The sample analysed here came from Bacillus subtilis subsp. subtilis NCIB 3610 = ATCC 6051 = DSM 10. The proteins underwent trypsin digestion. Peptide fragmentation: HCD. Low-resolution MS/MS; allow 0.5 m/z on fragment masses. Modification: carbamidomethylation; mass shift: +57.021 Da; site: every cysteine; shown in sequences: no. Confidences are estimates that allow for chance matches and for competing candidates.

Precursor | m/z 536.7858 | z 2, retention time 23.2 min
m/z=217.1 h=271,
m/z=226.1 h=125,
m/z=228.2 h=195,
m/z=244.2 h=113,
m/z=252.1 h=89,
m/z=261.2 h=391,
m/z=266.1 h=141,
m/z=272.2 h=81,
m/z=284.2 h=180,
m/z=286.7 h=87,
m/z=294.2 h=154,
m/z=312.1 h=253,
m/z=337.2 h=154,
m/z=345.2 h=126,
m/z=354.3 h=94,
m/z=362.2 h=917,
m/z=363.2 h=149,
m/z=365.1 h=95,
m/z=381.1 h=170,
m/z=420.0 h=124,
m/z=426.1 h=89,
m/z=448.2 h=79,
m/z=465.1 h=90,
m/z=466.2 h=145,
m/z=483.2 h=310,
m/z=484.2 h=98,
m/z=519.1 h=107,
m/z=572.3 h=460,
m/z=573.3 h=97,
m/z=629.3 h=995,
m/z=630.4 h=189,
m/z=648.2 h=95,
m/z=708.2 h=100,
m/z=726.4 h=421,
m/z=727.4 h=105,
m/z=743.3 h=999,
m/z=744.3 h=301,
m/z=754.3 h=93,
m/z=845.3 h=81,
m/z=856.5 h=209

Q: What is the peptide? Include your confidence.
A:
1) ESINGPITNK	0.99

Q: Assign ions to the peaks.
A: y(2) (261.2), y(3) (362.2), y(5) (572.3), y(5)++ (286.7), y(6) (629.3), y(7) (743.3), y(8) (856.5), b(2) (217.1), y(3)-NH3 (345.2), y(7)-NH3 (726.4), b(3)-H2O (312.1), b(4)-H2O (426.1), b(5)-H2O (483.2), y(3) iso1 (363.2), y(5) iso1 (573.3), y(6) iso1 (630.4), y(7)-NH3 iso1 (727.4), y(7) iso1 (744.3)

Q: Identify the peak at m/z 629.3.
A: At m/z 629.3: y(6), corresponding to the last 6 residues (GPITNK), charge 1+.

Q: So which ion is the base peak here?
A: m/z 743.3, ion y(7), the last 7 residues (NGPITNK), charge 1+.

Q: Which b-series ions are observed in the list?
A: b2.

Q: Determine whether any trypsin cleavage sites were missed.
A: None were missed.